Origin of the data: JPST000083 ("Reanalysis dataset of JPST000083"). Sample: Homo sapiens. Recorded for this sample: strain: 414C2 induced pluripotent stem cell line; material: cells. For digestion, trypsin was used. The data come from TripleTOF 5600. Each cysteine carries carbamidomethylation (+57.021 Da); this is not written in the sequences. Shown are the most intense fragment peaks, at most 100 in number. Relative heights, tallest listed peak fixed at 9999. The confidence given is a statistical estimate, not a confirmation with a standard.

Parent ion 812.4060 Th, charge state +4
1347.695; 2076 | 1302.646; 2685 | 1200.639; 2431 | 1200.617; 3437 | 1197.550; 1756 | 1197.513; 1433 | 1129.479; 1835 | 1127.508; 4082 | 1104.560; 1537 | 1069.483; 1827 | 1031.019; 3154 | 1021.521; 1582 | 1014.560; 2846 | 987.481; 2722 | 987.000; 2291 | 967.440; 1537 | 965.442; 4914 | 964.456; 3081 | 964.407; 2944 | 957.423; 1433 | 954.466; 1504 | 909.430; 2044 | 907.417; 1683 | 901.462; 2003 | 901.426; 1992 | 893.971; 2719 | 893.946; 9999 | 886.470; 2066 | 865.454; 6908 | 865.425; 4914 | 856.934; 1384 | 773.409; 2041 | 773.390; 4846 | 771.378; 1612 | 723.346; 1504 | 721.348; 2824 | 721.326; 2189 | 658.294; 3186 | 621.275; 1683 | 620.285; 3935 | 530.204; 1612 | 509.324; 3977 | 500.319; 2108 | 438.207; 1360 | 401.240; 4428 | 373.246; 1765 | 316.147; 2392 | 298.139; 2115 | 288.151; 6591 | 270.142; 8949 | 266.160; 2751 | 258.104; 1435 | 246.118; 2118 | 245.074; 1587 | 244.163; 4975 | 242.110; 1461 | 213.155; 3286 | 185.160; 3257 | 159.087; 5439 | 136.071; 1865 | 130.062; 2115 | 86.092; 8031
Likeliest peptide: SSIIVAADESTISWGPSPTFGELGYGDHKPK [very likely, 90%]
Formula: C146H220N36O48
Mass error: +2.1 ppm
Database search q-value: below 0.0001
From protein: Protein RCC2 (RCC2, Q9P258)
Protein positions: 440-470
Annotated peaks: y(2) = 244.16; y(4) = 509.32; y(8) = 901.46; y(9) = 1014.56; y(11) = 1200.62; y(12) = 1347.70; y(14)++ = 773.39; y(16)++ = 865.43; y(17)++ = 893.95; y(18)++ = 987.00; b(3) = 288.15; b(4) = 401.24; b(5) = 500.32; b(9) = 886.47; y(16)-NH3++ = 856.93; b(3)-H2O = 270.14; a(4) = 373.25